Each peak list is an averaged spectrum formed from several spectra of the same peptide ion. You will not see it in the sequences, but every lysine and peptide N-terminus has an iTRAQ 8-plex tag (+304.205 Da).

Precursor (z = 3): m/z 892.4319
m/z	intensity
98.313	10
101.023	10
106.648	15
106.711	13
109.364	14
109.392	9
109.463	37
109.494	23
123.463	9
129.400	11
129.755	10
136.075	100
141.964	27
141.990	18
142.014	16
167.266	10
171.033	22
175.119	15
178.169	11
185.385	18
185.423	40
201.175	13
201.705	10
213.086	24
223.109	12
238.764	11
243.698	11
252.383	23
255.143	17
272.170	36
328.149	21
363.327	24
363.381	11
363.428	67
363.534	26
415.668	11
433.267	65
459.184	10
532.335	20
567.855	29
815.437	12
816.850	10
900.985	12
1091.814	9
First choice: QVSSPDVDYSYGEPTEMLTPR
Certainty: 60%
Next best: other, probability 40%
Assigned peaks: 136.075 Y immonium | 175.119 y1 | 255.143 y2-NH3 | 272.170 y2 | 328.149 int EPT | 433.267 b1 | 459.184 int PTEM | 532.335 b2

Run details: The sample derives from Arabidopsis thaliana. Frag. method: HCD.